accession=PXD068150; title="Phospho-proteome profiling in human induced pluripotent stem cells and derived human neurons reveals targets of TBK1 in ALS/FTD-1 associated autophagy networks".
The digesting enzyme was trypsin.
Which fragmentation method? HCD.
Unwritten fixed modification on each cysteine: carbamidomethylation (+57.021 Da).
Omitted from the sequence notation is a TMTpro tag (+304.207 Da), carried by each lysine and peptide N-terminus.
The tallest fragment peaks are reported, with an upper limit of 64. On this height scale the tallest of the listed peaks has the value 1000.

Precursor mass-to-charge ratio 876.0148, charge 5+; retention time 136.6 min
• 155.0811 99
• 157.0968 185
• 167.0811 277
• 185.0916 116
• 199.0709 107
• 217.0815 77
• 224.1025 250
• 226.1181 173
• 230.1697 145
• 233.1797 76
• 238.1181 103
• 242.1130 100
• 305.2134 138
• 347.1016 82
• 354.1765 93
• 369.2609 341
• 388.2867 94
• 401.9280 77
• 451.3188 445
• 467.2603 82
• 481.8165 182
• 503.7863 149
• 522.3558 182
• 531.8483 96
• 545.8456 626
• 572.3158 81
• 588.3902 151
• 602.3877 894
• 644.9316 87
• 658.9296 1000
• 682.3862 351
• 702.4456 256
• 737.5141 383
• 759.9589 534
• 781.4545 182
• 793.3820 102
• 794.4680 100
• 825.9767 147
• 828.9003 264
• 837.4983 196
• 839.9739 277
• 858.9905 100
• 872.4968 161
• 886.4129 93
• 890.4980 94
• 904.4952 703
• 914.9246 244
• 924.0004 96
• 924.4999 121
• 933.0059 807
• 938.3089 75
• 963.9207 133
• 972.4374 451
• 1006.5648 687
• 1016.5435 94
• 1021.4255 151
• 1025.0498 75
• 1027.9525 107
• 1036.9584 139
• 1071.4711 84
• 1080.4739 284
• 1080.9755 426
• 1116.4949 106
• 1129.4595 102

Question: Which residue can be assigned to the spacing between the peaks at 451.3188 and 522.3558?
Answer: The spacing comes out at 71.0370. That corresponds to alanine (A), residue mass 71.0371.

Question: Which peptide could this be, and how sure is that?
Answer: KPQQLISDCEGPSASENGDAS(+79.97)EEDHPQVCAK, probability 0.99

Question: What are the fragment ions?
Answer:
451.3188  y1 +K
522.3558  y2 +A
682.3862  y3 +C
781.4545  y4 +V
1006.5648  y6 +PQ
503.7863  y6++
572.3158  y7++ +H
963.9207  y14++
737.5141  b1 +K
369.2609  b1++
481.8165  b3++ +PQ
545.8456  b4++ +Q
602.3877  b5++ +L
658.9296  b6++ +I
702.4456  b7++ +S
759.9589  b8++ +D
839.9739  b9++ +C
904.4952  b10++ +E
933.0059  b11++ +G
1025.0498  b13++ +PS
793.3820  y11-H3PO4++
828.9003  y12-H3PO4++
886.4129  y13-H3PO4++
914.9246  y14-H3PO4++
924.0004  b11-H2O++
924.4999  b11-NH3++
1016.5435  b13-NH3++
155.0811  internal GP
157.0968  internal PS-CO
167.0811  internal PS-H2O
185.0916  internal PS
199.0709  internal SE-H2O
217.0815  internal SE
224.1025  internal GPS-H2O
226.1181  internal PQ
242.1130  internal GPS
347.1016  internal CEG
354.1765  internal PQQ
467.2603  internal PQQL
305.2134  tag ion

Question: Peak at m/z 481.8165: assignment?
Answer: The ion b3++ gives the peak at m/z 481.8165; it corresponds to the first 3 residues (KPQ), charge 2+.

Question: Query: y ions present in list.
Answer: y1, y2, y3, y4, y6, y7 and y14.

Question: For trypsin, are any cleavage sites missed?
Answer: Zero missed sites.

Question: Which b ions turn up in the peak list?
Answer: b1, b3, b4, b5, b6, b7, b8, b9, b10, b11 and b13.